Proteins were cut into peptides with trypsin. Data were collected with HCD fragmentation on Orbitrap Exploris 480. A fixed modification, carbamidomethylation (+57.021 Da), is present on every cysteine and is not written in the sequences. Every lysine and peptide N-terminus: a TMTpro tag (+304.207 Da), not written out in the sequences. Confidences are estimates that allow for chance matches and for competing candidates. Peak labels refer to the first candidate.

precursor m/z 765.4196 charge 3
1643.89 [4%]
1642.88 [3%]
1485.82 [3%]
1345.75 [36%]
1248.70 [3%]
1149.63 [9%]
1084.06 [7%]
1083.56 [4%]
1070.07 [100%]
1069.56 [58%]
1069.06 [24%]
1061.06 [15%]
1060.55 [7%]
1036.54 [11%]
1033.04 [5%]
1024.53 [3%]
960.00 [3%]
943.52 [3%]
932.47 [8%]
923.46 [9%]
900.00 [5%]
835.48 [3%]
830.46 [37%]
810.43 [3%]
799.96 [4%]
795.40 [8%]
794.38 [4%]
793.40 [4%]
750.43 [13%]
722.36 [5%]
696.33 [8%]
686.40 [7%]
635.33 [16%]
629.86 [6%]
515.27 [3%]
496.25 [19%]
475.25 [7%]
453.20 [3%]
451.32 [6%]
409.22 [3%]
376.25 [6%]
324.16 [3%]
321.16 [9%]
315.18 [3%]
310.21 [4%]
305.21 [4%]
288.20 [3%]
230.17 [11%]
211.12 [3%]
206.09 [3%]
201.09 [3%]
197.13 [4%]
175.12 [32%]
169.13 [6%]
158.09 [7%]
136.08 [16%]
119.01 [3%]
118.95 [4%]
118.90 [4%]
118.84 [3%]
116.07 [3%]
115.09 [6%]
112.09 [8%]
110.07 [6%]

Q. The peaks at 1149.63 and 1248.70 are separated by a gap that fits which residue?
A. The gap amounts to 99.07; the matching residue is valine (V) at residue mass 99.07.

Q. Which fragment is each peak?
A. 175.12 is y1, 409.22 is y3, 496.25 is y4, 696.33 is y6, 795.40 is y7, 923.46 is y8, 1036.54 is y9, 1149.63 is y10, 1248.70 is y11, 1345.75 is y12, 830.46 is y15++, 960.00 is y18++, 376.25 is b1, 635.33 is b4, 722.36 is b5, 793.40 is b6, 475.25 is b7++, 629.86 is b10++, 686.40 is b11++, 750.43 is b12++, 799.96 is b13++, 835.48 is b14++, 900.00 is b15++, 943.52 is b16++, 158.09 is y1-NH3, 321.16 is y2-NH3, 1642.88 is y15-NH3, 932.47 is b7-NH3, 515.27 is b8-NH3++, 169.13 is int. PV-CO, 197.13 is int. PV, 201.09 is int. AE, 310.21 is int. PVL, 315.18 is int. SAR, 112.09 is imm R-NH3, 136.08 is imm Y, 305.21 is whole tag, 1643.89 is y15-NH3 13C

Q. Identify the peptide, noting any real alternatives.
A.
* ASGDSARPVLLQVAESAYR, probability 99%

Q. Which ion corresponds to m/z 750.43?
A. m/z 750.43 is due to b12++, that is, the first 12 residues (ASGDSARPVLLQ), charge 2+.

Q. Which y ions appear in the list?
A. y1, y3, y4, y6, y7, y8, y9, y10, y11, y12, y15 and y18.

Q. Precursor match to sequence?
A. The computed m/z is 765.4190; the error is therefore +0.8 ppm.